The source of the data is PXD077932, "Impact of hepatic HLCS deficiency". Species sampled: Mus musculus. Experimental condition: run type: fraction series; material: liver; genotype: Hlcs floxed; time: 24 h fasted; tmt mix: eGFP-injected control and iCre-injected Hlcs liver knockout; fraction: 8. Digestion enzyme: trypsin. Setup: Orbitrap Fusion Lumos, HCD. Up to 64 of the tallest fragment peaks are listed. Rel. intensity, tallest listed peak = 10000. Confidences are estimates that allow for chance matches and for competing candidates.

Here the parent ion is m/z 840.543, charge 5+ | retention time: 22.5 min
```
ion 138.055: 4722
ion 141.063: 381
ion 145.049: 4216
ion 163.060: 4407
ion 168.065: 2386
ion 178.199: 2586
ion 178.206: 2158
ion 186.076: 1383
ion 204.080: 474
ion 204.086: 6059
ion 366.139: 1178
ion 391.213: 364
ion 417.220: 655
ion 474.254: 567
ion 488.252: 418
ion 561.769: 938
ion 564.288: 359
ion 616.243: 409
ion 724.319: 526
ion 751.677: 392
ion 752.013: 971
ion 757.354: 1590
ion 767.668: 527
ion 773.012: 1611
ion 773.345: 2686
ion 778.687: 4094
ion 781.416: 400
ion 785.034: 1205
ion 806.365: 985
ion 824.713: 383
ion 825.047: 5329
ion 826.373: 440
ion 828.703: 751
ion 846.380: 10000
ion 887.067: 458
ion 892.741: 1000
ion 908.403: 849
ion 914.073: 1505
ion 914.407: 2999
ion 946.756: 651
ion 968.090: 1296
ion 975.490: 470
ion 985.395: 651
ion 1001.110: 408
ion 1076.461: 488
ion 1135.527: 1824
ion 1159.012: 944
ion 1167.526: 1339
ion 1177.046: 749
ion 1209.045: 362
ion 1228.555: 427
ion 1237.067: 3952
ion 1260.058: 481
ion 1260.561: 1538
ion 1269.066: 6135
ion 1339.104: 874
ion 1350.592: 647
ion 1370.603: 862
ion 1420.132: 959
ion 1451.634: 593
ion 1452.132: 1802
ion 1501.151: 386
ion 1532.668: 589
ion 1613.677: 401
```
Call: (+229.16)-RHEEGHM(+15.99)LN(+1864.63)C(+57.02)TC(+57.02)FGQGR 90%
PTMs: a TMT 6/10/11-plex tag on the N-terminus, oxidation on M7, an N-glycan of composition HexNAc2Hex9 on N9, carbamidomethylation on C10 and carbamidomethylation on C12
Elemental formula: C161[13C]4H265N34[15N]O85S3
Matched intensity: 52%
Cleavages seen: 7 of 16
Protein: Fibronectin (Fn1, P11276)
Protein positions: 534-550
Neutral mass: 4197.679 Da
Order taken from the database: R1-E4, G5-H6, L8-N9, C10-T11, G14-R17
Peak annotations: y4 = 417.220, y5 = 564.288, y6 = 724.319, y8 = 985.395, b4 = 781.416, b4++ = 391.213, b6 = 975.490, b6++ = 488.252, b7++ = 561.769, HexNAc fragment oxonium = 138.055, HexNAc-2H2O oxonium = 168.065, HexNAc-H2O oxonium = 186.076, HexNAc oxonium = 204.086, HexHexNAc oxonium = 366.139, Y0+++ = 778.687, Y1+++ = 846.380, Y2+++ = 914.073, Y3+++ = 968.090, Y0++ = 1167.526, Y1++ = 1269.066, Y2++ = 1370.603, Y3++ = 1451.634, Y4++ = 1532.668, Y5++ = 1613.677, Y2+++ isotope = 914.407, Y3++ isotope = 1452.132